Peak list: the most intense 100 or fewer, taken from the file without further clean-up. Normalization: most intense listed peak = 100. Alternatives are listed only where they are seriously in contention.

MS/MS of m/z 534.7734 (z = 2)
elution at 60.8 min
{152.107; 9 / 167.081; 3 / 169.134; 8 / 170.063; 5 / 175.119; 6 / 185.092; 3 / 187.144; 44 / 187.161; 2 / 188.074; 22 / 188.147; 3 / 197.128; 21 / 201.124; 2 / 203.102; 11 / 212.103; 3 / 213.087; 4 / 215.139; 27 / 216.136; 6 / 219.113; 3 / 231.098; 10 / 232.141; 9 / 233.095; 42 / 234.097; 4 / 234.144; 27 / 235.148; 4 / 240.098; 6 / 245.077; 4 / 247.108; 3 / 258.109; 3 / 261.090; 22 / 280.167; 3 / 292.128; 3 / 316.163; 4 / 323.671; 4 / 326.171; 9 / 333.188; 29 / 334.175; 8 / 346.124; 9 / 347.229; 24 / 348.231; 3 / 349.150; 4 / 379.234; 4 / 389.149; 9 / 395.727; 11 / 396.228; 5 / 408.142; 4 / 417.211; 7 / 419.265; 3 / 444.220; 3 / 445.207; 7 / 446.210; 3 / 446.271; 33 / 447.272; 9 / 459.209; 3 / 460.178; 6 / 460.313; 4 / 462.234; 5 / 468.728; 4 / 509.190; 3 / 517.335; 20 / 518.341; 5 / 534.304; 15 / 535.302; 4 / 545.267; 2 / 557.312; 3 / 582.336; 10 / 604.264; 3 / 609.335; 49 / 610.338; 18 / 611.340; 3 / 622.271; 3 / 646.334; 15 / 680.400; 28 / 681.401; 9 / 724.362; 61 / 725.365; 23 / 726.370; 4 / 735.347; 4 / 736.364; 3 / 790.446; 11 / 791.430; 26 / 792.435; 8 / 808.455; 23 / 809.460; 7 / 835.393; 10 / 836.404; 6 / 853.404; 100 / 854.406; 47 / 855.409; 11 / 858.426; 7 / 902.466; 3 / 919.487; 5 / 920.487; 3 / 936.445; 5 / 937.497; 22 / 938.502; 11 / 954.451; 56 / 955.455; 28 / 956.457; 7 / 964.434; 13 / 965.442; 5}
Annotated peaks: 216.136 = y2-H2O; 233.095 = a2; 234.097 = a2 13C; 234.144 = y2; 235.148 = y2 13C; 261.090 = b2; 334.175 = YGI internal; 347.229 = y3; 348.231 = y3 13C; 349.150 = QYG internal; 389.149 = b3; 395.727 = y7-H2O²⁺; 396.228 = y7-H2O²⁺ 13C; 460.313 = y4; 462.234 = QYGI internal; 517.335 = y5; 518.341 = y5 13C; 680.400 = y6; 681.401 = y6 13C; 790.446 = y7-H2O; 791.430 = y7-NH3; 792.435 = y7-NH3 13C; 808.455 = y7; 809.460 = y7 13C; 835.393 = b7; 919.487 = y8-H2O; 920.487 = y8-H2O 13C; 937.497 = y8; 938.502 = y8 13C
Candidate: MEQYGIISK, 99%
Theoretical neutral mass: 1067.5321 Da; Intensity explained: 30%; Source protein: Dihydrolipoyl dehydrogenase (lpdA, O66945); Location: 66-74; Observed mass: 1067.532 Da; Residues whose order the peaks leave open: S8-K9
Looks chimeric with: LTEDYITGR (2+), giving 175.119 = y1; 215.139 = b2; 232.141 = y2; 333.188 = y3; 446.271 = y4; 459.209 = b4; 609.335 = y5; 622.271 = b5; 724.362 = y6; 836.404 = b7; 853.404 = y7; 954.451 = y8

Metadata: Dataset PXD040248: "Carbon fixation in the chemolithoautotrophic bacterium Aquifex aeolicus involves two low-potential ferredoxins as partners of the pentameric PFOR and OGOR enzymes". Organism of origin: Aquifex aeolicus. The sample: strain: VF5; material: cells; medium: SME mineral medium with thiosulfate under H2/CO2; time: late exponential phase; extract: total protein extract (5% SDS), S-Trap digestion. Enzyme: trypsin. Fragmentation by HCD; spectra measured on Q Exactive.